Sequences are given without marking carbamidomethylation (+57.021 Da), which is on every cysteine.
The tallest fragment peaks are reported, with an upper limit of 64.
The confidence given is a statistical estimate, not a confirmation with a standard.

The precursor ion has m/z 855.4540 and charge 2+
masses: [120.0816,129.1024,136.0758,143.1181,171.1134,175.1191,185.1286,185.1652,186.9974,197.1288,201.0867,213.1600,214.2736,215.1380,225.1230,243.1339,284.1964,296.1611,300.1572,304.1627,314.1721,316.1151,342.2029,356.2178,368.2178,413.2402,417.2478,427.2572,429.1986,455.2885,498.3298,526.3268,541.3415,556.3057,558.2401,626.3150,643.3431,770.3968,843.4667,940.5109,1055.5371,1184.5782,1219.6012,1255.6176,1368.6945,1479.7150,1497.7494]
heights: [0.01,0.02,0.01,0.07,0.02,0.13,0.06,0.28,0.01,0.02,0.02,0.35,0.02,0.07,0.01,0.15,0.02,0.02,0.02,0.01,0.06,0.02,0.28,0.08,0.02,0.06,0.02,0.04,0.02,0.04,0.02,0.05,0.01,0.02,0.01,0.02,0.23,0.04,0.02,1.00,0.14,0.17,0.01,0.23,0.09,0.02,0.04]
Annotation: y1 175.1191, y2 304.1627, y3 417.2478, y5 643.3431, y7 843.4667, y8 940.5109, y9 1055.5371, y10 1184.5782, y11 1255.6176, y12 1368.6945, y13 1497.7494, b2 213.1600, b3 342.2029, b4 455.2885, b5 526.3268, b7 770.3968, y5-NH3 626.3150, a2 185.1652, a5 498.3298, internal-LA 185.1286, internal-AE 201.0867, internal-LE-CO 215.1380, internal-LE-H2O 225.1230, internal-LE 243.1339, internal-ELA-H2O 296.1611, internal-ELA 314.1721, internal-AED 316.1151, internal-LEL 356.2178, internal-LELA 427.2572, internal-LAED 429.1986
Peptide call: VLELAEDPSLPELER (confidence 0.99)
Modified residues: none | Chemical formula: C75H124N18O27 | Matched intensity: 91% | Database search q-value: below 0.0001 | Measured neutral mass: 1708.893 Da | Order not fixed by the main ion series: V1-L2, S9-L10, P11-E12

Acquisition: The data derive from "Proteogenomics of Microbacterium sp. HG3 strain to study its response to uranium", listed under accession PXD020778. organism=Microbacterium sp. Sample conditions: strain: HG3. Proteolysis: trypsin. Instrument of acquisition: Q Exactive HF.